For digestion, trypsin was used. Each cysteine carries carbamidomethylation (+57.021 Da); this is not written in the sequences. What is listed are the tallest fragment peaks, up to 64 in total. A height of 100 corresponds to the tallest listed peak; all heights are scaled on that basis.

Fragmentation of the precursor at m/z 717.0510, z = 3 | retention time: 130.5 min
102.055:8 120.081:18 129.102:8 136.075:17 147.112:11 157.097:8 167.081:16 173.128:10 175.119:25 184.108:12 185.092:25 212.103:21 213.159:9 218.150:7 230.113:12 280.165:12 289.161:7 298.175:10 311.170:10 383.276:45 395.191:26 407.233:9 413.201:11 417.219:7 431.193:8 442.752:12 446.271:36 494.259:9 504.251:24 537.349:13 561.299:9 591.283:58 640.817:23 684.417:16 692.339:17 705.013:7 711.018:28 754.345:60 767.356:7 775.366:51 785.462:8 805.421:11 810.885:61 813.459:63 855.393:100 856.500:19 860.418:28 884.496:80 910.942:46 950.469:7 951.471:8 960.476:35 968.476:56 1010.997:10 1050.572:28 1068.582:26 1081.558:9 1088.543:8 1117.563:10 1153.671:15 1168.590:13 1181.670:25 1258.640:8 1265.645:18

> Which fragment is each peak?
{"175.119": "y1", "289.161": "y2", "417.219": "y3", "504.251": "y4", "591.283": "y5", "754.345": "y6", "855.393": "y7", "968.476": "y8", "1081.558": "y9", "1168.590": "y10", "1265.645": "y11", "383.276": "b3", "537.349": "b5", "684.417": "b6", "813.459": "b7", "407.233": "b7^2", "884.496": "b8", "442.752": "b8^2", "1068.582": "b10", "1181.670": "b11", "950.469": "y8-H2O", "1050.572": "b10-H2O", "785.462": "a7", "856.500": "a8", "1153.671": "a11", "157.097": "internal PS-CO", "167.081": "internal PS-H2O", "185.092": "internal PS", "280.165": "internal PSI-H2O", "298.175": "internal PSI", "431.193": "internal PGFE", "102.055": "E immonium", "120.081": "F immonium", "136.075": "Y immonium", "951.471": "y8-H2O 13C"}

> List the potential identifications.
1) RLIPGFEAPSILTYSSQNR: near certain, 99%

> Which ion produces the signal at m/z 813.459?
mz=813.459; ion=b7; description=the first 7 residues (RLIPGFE), charge 1+